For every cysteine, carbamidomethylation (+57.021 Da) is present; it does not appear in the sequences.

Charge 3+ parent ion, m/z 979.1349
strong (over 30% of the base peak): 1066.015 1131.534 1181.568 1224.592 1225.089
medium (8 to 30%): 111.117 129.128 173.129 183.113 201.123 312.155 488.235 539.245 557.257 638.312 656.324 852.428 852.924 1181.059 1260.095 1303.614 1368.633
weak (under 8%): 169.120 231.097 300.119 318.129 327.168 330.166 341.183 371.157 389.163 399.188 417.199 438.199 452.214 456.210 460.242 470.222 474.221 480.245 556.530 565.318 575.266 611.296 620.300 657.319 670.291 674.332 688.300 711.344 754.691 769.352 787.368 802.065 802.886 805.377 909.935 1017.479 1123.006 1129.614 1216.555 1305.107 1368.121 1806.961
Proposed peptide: VTESASVMPSQDVSGSEDTFPN(deam)KRPRL
Match confidence: fairly high, 90%
Mods: deamidation on N22; Molecular formula: C123H199N35O46S; Calculated mass: 2934.4029 Da; Explained intensity: 79%; Bonds covered: 12 of 26; Protein's organism: Homo sapiens
Matched peaks: y9++ = 565.318, y14++ = 802.886, y15++ = 852.428, y16++ = 909.935, y18++ = 1017.479, y19++ = 1066.015, y20++ = 1131.534, y21++ = 1181.059, y22++ = 1224.592, y23++ = 1260.095, y24++ = 1303.614, y25++ = 1368.121, b2 = 201.123, b3 = 330.166, b4 = 417.199, b5 = 488.235, b6 = 575.266, b7 = 674.332, b8 = 805.377, y20-NH3++ = 1123.006, b2-H2O = 183.113, b3-H2O = 312.155, b4-H2O = 399.188, b5-H2O = 470.222, b6-H2O = 557.257, b7-H2O = 656.324, b8-H2O = 787.368, a2 = 173.129, int. TE = 231.097, int. TES-H2O = 300.119, int. TES = 318.129, int. TESA = 389.163, y15++ 13C = 852.924, y21++ 13C = 1181.568, y22++ 13C = 1225.089

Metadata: Biological source: Homo sapiens. Recorded for this sample: extract: K-GG peptide immunoprecipitation; treatment: none. Fragmentation method: HCD.